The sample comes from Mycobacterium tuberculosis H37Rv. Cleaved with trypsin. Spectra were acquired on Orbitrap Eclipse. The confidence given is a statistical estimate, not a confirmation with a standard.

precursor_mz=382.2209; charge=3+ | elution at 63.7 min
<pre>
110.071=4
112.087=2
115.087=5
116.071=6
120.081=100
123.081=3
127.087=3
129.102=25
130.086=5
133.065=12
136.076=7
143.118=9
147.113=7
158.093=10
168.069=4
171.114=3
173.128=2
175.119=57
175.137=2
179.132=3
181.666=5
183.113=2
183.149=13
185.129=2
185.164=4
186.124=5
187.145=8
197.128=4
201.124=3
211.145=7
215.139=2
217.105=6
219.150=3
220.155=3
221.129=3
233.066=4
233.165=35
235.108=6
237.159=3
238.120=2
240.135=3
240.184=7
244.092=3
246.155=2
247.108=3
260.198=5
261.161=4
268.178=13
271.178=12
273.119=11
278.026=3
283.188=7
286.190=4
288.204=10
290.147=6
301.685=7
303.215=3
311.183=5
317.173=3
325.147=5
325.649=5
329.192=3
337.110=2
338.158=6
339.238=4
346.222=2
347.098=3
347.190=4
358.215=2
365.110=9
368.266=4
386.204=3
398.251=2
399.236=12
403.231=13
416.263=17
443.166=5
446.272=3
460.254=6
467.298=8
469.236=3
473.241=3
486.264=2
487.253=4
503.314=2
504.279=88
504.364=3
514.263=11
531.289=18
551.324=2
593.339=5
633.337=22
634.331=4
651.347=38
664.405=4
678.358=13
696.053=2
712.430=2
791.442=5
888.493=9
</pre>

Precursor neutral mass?
Applying (m/z − 1.00728) × 3 yields 1143.641 Da.

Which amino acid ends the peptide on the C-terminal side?
Arginine [R].

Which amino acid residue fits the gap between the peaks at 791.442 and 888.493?
The distance between the peaks is 97.051, which fits the residue mass of proline (P), 97.053.

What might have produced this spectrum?
  AGKPLFDQLR (confident, 99%)

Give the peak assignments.
112.09 is immonium R-NH3 | 120.08 is b3-H2O^2 | 158.09 is y1-NH3 | 175.12 is y1 | 240.14 is b3-NH3 | 271.18 is y2-NH3 | 288.20 is y2 | 339.24 is int(KPL) | 358.22 is int(PLF) | 398.25 is y3-H2O | 399.24 is y3-NH3 | 416.26 is y3 | 467.30 is b5 | 473.24 is int(PLFD) | 514.26 is y4-NH3 | 531.29 is y4 | 678.36 is y5 | 791.44 is y6 | 888.49 is y7

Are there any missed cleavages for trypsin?
No, none.

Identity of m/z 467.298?
m/z 467.298: b5, the first 5 residues (AGKPL), charge 1+.

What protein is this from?
HTH-type transcriptional regulator Rv1152 (Rv1152, O06550), residues 13 to 22.